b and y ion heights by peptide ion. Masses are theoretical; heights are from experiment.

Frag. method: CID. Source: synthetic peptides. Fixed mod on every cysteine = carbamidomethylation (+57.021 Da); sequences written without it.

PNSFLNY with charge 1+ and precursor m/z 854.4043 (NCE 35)
296.124[500] (y2)
299.135[1600] (b3)
409.208[400] (y3)
446.203[3200] (b4)
556.277[800] (y4)
559.287[6098] (b5)
643.309[800] (y5)
673.330[9999] (b6)
757.352[300] (y6)

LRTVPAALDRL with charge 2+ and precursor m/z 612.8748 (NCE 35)
270.192[600] (b2)
284.184[200] (b5^2)
288.203[2099] (y2)
355.221[500] (b7^2)
371.240[400] (b3)
378.224[200] (y7^2)
411.763[200] (b8^2)
427.758[700] (y8^2)
469.277[200] (b9^2)
470.309[800] (b4)
478.282[400] (y9^2)
547.327[2800] (b10^2)
556.333[9999] (y10^2)
567.361[1000] (b5)
587.351[500] (y5)
638.398[300] (b6)
709.436[1100] (b7)
755.441[2400] (y7)
822.520[500] (b8)
854.509[500] (y8)
937.547[4299] (b9)
955.557[1899] (y9)

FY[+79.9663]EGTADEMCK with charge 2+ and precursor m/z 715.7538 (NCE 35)
307.143[800] (y2)
341.630[400] (y5^2)
391.105[6201] (b2)
427.673[200] (y7^2)
438.184[1000] (y3)
456.184[1000] (y8^2)
520.148[4099] (b3)
567.227[1999] (y4)
577.169[1200] (b4)
678.217[1200] (b5)
682.253[3501] (y5)
749.254[500] (b6)
753.291[3999] (y6)
854.338[1500] (y7)
864.281[1000] (b7)
911.360[7402] (y8)
993.324[600] (b8)
1040.402[9999] (y9)
1124.364[500] (b9)
1283.432[1300] (y10)
1284.395[1000] (b10)